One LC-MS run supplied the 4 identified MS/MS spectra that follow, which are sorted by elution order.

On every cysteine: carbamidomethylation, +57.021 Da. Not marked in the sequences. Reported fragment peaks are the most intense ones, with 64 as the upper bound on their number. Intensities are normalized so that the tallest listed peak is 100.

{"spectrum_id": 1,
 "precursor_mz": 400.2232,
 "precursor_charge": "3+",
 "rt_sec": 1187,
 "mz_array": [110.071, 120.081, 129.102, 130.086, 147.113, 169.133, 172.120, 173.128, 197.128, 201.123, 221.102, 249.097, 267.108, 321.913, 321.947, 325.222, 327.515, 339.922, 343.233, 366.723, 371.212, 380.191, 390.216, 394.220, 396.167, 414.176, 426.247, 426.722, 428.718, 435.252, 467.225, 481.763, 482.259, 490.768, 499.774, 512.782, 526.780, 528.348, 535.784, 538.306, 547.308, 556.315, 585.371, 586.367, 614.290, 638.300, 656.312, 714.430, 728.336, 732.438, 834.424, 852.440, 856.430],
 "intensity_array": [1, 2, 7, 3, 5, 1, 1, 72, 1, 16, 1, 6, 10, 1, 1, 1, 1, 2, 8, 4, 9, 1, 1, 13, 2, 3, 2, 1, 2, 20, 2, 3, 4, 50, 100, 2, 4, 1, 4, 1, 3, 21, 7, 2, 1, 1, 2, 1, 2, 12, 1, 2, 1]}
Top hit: SLEHFGGKPVK
Conf.: 0.99
Calculated mass: 1197.6506 Da
Observed mass: 1197.648 Da
Stretches of unproven order: P9-V10
Ions assigned: 110.07 Imm-H; 120.08 Imm-F; 129.10 y1-H2O; 130.09 y1-NH3; 147.11 y1; 169.13 internal PV-CO; 172.12 y3++; 173.13 a2; 197.13 internal PV; 201.12 b2; 249.10 internal EH-H2O; 267.11 internal EH; 325.22 y3-H2O; 343.23 y3; 366.72 y7++; 371.21 y10+++; 380.19 internal LEH; 390.22 internal FGGK; 394.22 p-H2O+++; 396.17 internal EHF-H2O; 414.18 internal EHF; 428.72 b8++; 435.25 y8++; 467.23 b4; 490.77 y9-H2O++; 499.77 y9++; 526.78 b10++; 528.35 y5; 547.31 y10-H2O++; 556.32 y10++; 585.37 y6; 614.29 b5; 728.34 b7; 732.44 y7; 856.43 b8

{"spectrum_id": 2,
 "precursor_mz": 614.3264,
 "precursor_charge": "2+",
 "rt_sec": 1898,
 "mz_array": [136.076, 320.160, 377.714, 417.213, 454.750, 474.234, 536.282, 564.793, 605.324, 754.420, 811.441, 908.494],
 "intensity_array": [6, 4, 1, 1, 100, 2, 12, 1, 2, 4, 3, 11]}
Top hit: VGYPGPSGPLGAR
Conf.: 0.90
Calculated mass: 1226.6408 Da
Observed mass: 1226.638 Da
Stretches of unproven order: P6-R13
Ions assigned: 136.08 Imm-Y; 320.16 b3; 377.71 y8++; 417.21 b4; 454.75 y10++; 474.23 b5; 536.28 y11++; 564.79 y12++; 605.32 p-H2O++; 754.42 y8; 811.44 y9; 908.49 y10

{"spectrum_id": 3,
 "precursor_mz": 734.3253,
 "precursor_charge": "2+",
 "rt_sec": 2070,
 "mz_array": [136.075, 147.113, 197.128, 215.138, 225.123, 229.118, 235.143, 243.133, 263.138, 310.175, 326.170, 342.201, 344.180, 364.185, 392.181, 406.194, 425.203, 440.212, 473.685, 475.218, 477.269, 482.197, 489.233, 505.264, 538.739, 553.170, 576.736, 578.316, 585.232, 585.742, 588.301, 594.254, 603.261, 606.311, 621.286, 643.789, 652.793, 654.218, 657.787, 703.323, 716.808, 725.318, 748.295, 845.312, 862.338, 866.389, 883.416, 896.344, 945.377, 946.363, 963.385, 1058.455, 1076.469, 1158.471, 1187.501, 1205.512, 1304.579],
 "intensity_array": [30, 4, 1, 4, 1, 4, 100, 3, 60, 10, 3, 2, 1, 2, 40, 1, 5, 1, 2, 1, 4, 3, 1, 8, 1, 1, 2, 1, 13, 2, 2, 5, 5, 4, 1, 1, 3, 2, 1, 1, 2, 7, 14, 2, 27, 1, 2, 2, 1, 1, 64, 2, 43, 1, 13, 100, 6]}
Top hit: YVELTNYCDYK
Conf.: 0.99
Calculated mass: 1466.6388 Da
Observed mass: 1466.636 Da
Stretches of unproven order: none
Ions assigned: 136.08 Imm-Y; 147.11 y1; 197.13 internal LT-H2O; 215.14 internal LT; 225.12 internal EL-H2O; 229.12 internal VE; 235.14 a2; 243.13 internal EL; 263.14 b2; 310.18 y2; 326.17 internal ELT-H2O; 342.20 internal VEL; 344.18 internal ELT; 364.19 a3; 392.18 b3; 425.20 y3; 473.69 y7-NH3++; 477.27 a4; 482.20 y7++; 505.26 b4; 538.74 y8++; 553.17 internal NYCD; 578.32 a5; 585.23 y4; 588.30 b5-H2O; 594.25 y9-H2O++; 603.26 y9++; 606.31 b5; 643.79 y10-H2O++; 652.79 y10++; 703.32 b6-NH3; 725.32 p-H2O++; 748.30 y5; 845.31 y6-NH3; 862.34 y6; 866.39 b7-NH3; 883.42 b7; 945.38 y7-H2O; 946.36 y7-NH3; 963.39 y7; 1058.46 y8-H2O; 1076.47 y8; 1158.47 b9; 1187.50 y9-H2O; 1205.51 y9; 1304.58 y10

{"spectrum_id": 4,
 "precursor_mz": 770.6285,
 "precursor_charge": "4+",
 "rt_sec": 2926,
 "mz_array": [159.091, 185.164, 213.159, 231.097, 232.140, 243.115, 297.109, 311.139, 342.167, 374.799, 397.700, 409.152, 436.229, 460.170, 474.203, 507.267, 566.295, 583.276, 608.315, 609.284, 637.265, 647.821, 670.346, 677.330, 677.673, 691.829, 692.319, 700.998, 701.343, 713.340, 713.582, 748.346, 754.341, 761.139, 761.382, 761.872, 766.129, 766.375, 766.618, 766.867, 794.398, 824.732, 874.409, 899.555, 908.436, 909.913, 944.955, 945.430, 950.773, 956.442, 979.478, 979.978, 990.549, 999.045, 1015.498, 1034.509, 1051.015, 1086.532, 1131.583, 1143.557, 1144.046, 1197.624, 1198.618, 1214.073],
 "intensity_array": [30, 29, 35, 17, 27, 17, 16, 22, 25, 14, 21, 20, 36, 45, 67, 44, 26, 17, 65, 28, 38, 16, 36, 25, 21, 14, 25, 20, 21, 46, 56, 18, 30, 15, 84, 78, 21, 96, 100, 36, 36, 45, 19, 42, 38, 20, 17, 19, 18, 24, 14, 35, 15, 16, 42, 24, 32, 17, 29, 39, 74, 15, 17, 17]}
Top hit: LVPAVSHDWTFHGPGATGQAAANWTAGFGR
Conf.: 0.90
Calculated mass: 3078.4849 Da
Observed mass: 3078.485 Da
Stretches of unproven order: L1-V2, P3-Q19, G27-F28, G29-R30
Ions assigned: 159.09 Imm-W; 185.16 a2; 213.16 b2; 232.14 y2; 397.70 y7++; 436.23 y4; 507.27 y5; 608.32 y6; 677.33 b20+++; 766.13 p-H2O++++; 766.38 p-NH3++++; 794.40 y7; 824.73 b24+++; 908.44 y8; 956.44 y28+++; 979.48 y9; 979.98 b19++; 1015.50 b20++; 1051.02 b21++; 1086.53 b22++; 1143.56 b23++

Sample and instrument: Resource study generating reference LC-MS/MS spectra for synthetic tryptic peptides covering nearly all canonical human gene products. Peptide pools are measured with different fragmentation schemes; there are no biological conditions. Recorded for this sample: run type: standard. Precursor fragmentation: HCD. No biological sample was used; the peptides were synthesised.